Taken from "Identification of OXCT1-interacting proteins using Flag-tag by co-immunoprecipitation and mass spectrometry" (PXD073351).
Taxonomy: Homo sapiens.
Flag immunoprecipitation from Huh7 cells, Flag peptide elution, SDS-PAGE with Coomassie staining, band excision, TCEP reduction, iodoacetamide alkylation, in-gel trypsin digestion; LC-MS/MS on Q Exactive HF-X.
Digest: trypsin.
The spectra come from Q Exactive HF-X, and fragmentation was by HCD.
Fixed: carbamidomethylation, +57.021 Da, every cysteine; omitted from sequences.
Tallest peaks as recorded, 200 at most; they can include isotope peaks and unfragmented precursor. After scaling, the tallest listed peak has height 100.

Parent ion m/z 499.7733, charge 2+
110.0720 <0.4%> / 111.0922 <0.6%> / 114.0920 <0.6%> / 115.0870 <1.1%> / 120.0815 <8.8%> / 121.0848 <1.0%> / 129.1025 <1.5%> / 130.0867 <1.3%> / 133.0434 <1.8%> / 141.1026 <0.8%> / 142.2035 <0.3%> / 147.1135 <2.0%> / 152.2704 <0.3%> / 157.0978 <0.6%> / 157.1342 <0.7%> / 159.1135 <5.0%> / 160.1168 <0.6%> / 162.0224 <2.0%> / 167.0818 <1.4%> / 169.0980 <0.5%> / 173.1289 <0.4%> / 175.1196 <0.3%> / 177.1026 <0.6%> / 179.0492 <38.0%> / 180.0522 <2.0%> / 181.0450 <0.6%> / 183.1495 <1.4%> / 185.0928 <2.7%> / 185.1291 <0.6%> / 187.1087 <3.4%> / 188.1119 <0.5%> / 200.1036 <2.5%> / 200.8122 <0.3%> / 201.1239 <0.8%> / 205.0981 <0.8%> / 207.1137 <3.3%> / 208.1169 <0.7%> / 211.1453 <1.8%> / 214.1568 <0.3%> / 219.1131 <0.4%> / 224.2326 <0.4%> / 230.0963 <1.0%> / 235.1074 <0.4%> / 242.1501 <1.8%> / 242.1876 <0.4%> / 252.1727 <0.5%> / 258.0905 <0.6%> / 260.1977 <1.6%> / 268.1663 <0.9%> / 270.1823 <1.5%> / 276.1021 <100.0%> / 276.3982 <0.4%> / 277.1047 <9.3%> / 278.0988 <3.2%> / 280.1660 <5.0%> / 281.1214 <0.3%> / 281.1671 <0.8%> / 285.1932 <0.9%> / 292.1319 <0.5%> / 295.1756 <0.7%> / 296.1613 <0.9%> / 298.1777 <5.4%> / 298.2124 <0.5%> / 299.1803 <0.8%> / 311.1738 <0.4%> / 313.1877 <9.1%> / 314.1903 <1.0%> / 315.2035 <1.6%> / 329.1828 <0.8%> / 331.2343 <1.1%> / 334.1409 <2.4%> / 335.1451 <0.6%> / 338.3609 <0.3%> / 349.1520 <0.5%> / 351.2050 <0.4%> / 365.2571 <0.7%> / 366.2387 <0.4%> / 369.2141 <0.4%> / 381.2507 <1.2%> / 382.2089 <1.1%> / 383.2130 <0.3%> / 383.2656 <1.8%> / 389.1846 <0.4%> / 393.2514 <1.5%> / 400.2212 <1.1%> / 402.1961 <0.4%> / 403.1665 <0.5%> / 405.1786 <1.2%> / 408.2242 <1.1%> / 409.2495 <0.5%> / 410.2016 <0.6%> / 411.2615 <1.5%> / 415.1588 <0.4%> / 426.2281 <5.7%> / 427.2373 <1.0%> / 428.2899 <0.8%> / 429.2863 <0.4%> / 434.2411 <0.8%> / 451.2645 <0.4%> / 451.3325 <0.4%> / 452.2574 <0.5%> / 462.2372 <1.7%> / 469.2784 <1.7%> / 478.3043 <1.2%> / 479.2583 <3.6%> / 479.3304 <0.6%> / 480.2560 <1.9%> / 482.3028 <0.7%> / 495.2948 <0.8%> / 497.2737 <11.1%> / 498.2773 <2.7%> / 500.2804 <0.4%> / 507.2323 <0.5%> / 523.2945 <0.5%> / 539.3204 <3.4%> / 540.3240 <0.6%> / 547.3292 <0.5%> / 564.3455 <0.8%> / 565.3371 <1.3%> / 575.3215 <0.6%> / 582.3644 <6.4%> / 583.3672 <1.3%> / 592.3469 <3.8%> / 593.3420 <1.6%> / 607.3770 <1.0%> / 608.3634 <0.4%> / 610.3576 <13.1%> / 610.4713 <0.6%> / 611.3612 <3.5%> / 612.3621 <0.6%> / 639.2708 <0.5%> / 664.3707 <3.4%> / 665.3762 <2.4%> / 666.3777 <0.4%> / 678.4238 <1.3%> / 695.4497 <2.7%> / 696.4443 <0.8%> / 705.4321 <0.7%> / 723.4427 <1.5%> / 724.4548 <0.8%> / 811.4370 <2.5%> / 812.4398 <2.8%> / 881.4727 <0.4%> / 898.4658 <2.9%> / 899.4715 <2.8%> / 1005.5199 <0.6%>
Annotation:
m/z 179.05: y1+
m/z 276.10: y2+
m/z 389.18: y3+
m/z 211.15: b2+
m/z 298.18: b3+
m/z 411.26: b4+
m/z 539.32: b5+
m/z 610.36: b6+
m/z 723.44: b7+
m/z 258.09: y2-H2O+
m/z 280.17: b3-H2O+
m/z 393.25: b4-H2O+
m/z 592.35: b6-H2O+
m/z 705.43: b7-H2O+
m/z 183.15: a2+
m/z 270.18: a3+
m/z 383.27: a4+
m/z 582.36: a6+
m/z 695.45: a7+
m/z 157.10: int PS-CO
m/z 157.13: int AI-CO
m/z 167.08: int PS-H2O
m/z 173.13: int SI-CO
m/z 185.09: int PS
m/z 185.13: int AI
m/z 200.10: int QA
m/z 201.12: int SI
m/z 214.16: int IQ-CO
m/z 242.15: int IQ
m/z 311.17: int SIQ-H2O
m/z 313.19: int IQA
m/z 329.18: int SIQ
m/z 400.22: int SIQA
m/z 497.27: int PSIQA
m/z 133.04: Imm-C(cam)
m/z 180.05: y1+ iso1
m/z 277.10: y2+ iso1
m/z 281.17: b3-H2O+ iso1
m/z 299.18: b3+ iso1
m/z 314.19: int IQA iso1
m/z 498.28: int PSIQA iso1
m/z 540.32: b5+ iso1
m/z 583.37: a6+ iso1
m/z 611.36: b6+ iso1
m/z 612.36: b6+ iso2
Candidate: LPSIQAIPC 99%
Modified residues: only the fixed ones; Calculated monoisotopic mass: 997.5267 Da; Error: +5.4 ppm; Intensity explained: 68%; Bonds covered: 7 of 8; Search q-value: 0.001; From protein: Interferon regulatory factor 1 (IRF1, P10914); Residues: 315-323; Measured neutral mass: 997.532 Da; Order not shown by the fragments: L1-P2